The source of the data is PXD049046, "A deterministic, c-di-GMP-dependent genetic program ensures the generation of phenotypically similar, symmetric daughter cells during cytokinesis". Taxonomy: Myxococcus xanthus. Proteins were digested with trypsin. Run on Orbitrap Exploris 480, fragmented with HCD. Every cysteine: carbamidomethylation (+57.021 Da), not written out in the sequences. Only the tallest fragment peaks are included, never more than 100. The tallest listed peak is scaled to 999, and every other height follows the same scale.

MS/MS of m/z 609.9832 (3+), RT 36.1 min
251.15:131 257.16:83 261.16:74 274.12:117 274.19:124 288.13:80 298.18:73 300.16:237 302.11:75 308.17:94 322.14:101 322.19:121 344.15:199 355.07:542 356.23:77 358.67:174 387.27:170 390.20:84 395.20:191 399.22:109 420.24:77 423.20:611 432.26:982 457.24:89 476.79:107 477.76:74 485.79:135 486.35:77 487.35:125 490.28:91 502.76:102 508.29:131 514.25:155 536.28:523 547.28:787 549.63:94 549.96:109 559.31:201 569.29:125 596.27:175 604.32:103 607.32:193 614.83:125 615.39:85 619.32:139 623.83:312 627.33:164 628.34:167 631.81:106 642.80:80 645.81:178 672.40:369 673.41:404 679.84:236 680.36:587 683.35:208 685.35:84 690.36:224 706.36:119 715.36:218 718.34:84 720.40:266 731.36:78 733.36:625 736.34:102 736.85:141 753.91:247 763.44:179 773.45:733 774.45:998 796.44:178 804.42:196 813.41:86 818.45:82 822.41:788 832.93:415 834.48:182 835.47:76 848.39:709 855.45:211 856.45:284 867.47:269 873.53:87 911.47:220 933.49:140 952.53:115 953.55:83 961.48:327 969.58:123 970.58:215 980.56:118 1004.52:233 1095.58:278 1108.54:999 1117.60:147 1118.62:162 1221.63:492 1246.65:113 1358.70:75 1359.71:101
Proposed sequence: AIDVAHIFIDWDGTVR 99%
Chemical formula: C84H126N22O24
Precursor mass error: -2.1 ppm
Matched intensity: 41%
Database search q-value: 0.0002
Precursor neutral mass: 1826.928 Da
Order not fixed by the main ion series: A1-I2, G13-T14, V15-R16
Fragment matches:
- 257.16: y2-NH3
- 274.19: y2
- 300.16: b3
- 308.17: int. VAH
- 322.19: int. AHI
- 358.67: y6-NH3^2
- 399.22: b4
- 423.20: int. DVAH
- 432.26: y4
- 547.28: y5
- 607.32: b6
- 679.84: y11^2
- 706.36: y12-H2O^2
- 715.36: y12^2
- 720.40: b7
- 733.36: y6
- 813.41: y14-H2O^2
- 822.41: y14^2
- 848.39: y7
- 867.47: b8
- 961.48: y8
- 980.56: b9
- 1095.58: b10
- 1108.54: y9
- 1221.63: y10
- 1358.70: y11
- 1359.71: y11 isotope
Further peaks fit a co-eluting peptide: VALDDILDPVTGEVLVR, 3+, precursor 608.67. Ions: y3 387.27, b5 514.25, y5 615.39, b6 627.33, y6 672.40, y7 773.45, b8 855.45, y9 969.58